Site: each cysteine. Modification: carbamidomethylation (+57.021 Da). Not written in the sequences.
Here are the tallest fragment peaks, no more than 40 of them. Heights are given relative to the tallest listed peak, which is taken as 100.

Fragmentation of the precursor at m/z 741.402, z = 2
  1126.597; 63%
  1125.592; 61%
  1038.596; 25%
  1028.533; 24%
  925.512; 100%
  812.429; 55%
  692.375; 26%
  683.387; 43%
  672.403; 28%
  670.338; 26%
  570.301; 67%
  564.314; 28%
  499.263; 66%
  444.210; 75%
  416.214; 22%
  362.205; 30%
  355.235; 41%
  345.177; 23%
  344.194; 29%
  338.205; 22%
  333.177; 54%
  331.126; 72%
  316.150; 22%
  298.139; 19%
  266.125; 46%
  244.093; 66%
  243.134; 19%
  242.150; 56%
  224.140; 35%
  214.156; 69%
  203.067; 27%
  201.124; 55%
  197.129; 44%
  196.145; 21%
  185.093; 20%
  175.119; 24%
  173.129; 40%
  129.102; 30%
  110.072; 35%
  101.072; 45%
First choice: ISDQILEIAHQSK, probability 99%
PTMs: none | Formula: C64H108N18O22 | Intensity explained: 71% | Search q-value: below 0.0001 | Measured neutral mass: 1480.789 Da
Labelled peaks: 362.205 y3, 499.263 y4, 570.301 y5, 683.387 y6, 812.429 y7, 925.512 y8, 1038.596 y9, 201.124 b2, 316.150 b3, 444.210 b4, 129.102 y1-18, 344.194 y3-18, 345.177 y3-17, 298.139 b3-18, 173.129 a2, 416.214 a4, 203.067 SD internal, 214.156 QI-28 internal, 242.150 QI internal, 243.134 LE internal, 244.093 DQ internal, 266.125 HQ internal, 331.126 SDQ internal, 355.235 QIL internal, 101.072 imm Q, 110.072 imm H

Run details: Sample source (organism): Neurospora crassa. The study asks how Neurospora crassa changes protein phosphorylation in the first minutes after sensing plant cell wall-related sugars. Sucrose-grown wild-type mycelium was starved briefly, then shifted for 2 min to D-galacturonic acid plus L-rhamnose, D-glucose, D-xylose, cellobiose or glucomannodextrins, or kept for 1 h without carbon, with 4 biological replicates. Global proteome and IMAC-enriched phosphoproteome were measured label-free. Recorded for this sample: strain: FGSC 2489; genotype: wild type; medium: Vogel's salts, pre-grown on 2% sucrose; treatment: D-xylose; dose: 2 mM; time: 2 minute. Digestion of the proteins employed trypsin. For these measurements the instrument was Q Exactive.